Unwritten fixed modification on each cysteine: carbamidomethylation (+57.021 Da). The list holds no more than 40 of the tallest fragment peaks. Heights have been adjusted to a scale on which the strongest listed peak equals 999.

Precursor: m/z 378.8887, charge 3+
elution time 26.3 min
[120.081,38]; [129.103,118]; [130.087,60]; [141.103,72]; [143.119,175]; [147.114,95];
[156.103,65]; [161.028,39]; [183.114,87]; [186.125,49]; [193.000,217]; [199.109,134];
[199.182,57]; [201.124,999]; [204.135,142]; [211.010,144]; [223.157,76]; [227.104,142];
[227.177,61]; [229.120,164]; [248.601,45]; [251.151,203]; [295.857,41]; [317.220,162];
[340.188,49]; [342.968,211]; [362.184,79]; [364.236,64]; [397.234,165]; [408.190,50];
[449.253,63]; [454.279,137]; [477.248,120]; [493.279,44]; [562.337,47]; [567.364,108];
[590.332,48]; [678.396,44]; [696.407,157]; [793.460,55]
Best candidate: DLLPEIHLGK (very high, 99%)
Chemical formula: C52H87N13O15
Precursor mass error: -0.2 ppm
Share of listed intensity explained: 72%
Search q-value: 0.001
Species: Kuenenia stuttgartiensis
Measured neutral mass: 1133.644 Da
Annotated peaks: y1-H2O = 129.103, y1-NH3 = 130.087, y1 = 147.114, y2-H2O = 186.125, PE-CO internal = 199.109, LL-CO internal = 199.182, a2 = 201.124, y2 = 204.135, IH-CO internal = 223.157, PE internal = 227.104, LL internal = 227.177, b2 = 229.120, IH internal = 251.151, y3 = 317.220, LPE internal = 340.188, IHL internal = 364.236, y7^2 = 397.234, y4 = 454.279, PEIH internal = 477.248, EIHL internal = 493.279, y5 = 567.364, PEIHL internal = 590.332, y6-H2O = 678.396, y6 = 696.407, y7 = 793.460

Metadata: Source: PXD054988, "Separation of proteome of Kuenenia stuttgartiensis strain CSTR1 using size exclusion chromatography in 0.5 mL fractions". This sample is of Candidatus Kuenenia stuttgartensis origin. French press lysis, SEC (Superdex 200, 100 mM ammonium bicarbonate), GAPDH internal standard, DTT/IAA, trypsin digestion, C18 desalting, nano-LC-MS/MS on Orbitrap Fusion, 60 min gradient. Sample conditions: run type: fraction series; strain: CSTR1; material: cell extract; extract: size exclusion fraction F17 (0.5 mL); fraction: F17. The digest was prepared with trypsin. Setup: Orbitrap Fusion, HCD.